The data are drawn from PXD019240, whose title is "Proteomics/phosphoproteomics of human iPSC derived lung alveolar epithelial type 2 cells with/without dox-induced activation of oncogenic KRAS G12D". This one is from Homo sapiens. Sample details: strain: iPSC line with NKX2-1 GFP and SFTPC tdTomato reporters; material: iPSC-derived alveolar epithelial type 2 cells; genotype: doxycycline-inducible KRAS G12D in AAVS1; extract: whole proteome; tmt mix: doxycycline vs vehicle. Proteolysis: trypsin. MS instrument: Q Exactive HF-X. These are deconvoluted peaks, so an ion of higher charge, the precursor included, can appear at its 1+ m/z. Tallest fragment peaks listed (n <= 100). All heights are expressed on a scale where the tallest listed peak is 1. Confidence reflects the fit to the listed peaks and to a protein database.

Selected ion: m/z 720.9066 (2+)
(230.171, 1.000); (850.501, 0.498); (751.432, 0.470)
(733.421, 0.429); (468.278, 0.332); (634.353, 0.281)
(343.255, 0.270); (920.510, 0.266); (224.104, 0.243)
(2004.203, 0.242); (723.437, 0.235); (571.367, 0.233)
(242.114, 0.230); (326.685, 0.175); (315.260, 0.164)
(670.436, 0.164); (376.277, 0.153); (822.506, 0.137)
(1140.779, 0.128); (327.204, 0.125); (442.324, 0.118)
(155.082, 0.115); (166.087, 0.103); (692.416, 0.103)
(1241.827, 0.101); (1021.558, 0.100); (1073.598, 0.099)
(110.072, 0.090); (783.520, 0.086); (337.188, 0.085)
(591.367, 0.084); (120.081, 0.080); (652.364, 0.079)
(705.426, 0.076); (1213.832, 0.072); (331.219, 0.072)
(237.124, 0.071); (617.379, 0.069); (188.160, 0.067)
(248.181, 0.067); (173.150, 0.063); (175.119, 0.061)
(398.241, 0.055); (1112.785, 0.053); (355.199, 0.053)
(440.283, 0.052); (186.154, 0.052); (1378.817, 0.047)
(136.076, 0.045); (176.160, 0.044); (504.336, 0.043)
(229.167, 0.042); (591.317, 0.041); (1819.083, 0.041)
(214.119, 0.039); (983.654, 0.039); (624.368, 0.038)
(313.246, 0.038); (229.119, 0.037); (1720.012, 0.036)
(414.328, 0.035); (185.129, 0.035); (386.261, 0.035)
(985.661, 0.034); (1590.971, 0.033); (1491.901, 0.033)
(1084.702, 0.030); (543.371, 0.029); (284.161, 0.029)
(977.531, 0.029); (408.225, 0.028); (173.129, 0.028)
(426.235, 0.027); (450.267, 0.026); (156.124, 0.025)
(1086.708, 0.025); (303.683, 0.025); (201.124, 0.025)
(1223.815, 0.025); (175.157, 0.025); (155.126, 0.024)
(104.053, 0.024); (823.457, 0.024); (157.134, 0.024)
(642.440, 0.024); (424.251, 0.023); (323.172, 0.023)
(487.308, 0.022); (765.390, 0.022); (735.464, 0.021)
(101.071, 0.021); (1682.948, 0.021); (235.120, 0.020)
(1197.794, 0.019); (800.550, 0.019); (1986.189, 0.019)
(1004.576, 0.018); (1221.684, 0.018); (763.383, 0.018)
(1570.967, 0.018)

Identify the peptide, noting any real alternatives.
(tmt)-THPSVVPGSIAF (0.99)

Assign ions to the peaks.
y1 +F = 166.087; y2 +A = 237.124; y6 = 591.317; b1 +(tmt)-T = 331.219; b2 +H = 468.278; b4 +PS = 652.364; b5 +V = 751.432; b6 +V = 850.501; b8 +PG = 1004.576; b2-H2O = 450.267; b4-H2O = 634.353; b5-H2O = 733.421; b9-H2O = 1073.598; a2 = 440.283; a4 = 624.368; a5 = 723.437; a6 = 822.506; internal PGS-H2O = 224.104; internal PGS = 242.114; internal PSV = 284.161; internal PGSI = 355.199; internal PGSIA = 426.235; H immonium = 110.072; F immonium = 120.081; whole tag = 230.171

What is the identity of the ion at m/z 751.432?
m/z 751.432 is assigned as b5, that is, the first 5 residues (THPSV), charge 1+.

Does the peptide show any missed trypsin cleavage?
No.